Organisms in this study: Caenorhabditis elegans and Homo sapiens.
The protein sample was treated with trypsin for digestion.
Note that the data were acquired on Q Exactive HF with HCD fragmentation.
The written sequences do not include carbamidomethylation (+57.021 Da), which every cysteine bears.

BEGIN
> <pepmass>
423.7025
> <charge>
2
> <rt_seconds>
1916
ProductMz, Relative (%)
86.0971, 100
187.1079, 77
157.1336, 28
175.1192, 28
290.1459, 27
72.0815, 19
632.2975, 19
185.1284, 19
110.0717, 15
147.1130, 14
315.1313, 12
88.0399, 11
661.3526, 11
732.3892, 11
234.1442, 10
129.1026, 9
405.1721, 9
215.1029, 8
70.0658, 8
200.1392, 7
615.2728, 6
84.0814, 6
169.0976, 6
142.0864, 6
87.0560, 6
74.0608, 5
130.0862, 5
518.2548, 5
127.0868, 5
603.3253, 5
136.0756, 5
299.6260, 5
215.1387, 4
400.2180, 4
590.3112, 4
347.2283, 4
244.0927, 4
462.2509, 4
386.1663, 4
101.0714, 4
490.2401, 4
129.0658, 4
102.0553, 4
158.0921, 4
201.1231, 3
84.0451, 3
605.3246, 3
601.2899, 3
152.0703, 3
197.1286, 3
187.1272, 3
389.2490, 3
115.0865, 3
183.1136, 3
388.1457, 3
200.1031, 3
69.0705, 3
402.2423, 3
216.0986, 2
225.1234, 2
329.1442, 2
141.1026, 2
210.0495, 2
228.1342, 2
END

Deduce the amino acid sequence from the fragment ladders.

The precursor m/z of 423.7025 at charge 2+ translates to a neutral mass of 845.390 Da.

The y ladder begins at 19.018 (water plus a proton) and is read from the C-terminus:
y1 175.1192: +156.1014 = R
y2 290.1459: +115.0267 = D
y3 405.1721: +115.0262 = D
y4 518.2548: +113.0827 = L/I
y5 632.2975: +114.0427 = N
The last y ion falls 214.10 short of MH+, which corresponds to tentatively D + V, order unknown

The b-ion series, read from the N-terminus, with a start of 1.007 (one proton):
b2 215.1029: +214.0956 = tentatively D + V, order unknown
b3 329.1442: +114.0413 = N

Putting the steps together: {214.0956}NLDDR. This is not a full sequence. I and L are not distinguished.

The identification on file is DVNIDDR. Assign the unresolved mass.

214.0956 = DV (calculated 214.095)
Total: 845.388 Da calculated, 845.390 Da from the precursor.

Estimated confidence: 0.95
Peaks accounted for: 86.0971: immonium L/I | 187.1079: a2 | 175.1192: y1 | 290.1459: y2 | 72.0815: immonium V | 632.2975: y5 | 88.0399: a1 | 405.1721: y3 | 215.1029: b2 | 200.1392: int(NI-CO) | 615.2728: y5-NH3 | 87.0560: immonium N | 518.2548: y4 | 158.0921: y1-NH3 | 388.1457: y3-NH3 | 329.1442: b3 | 228.1342: int(NI)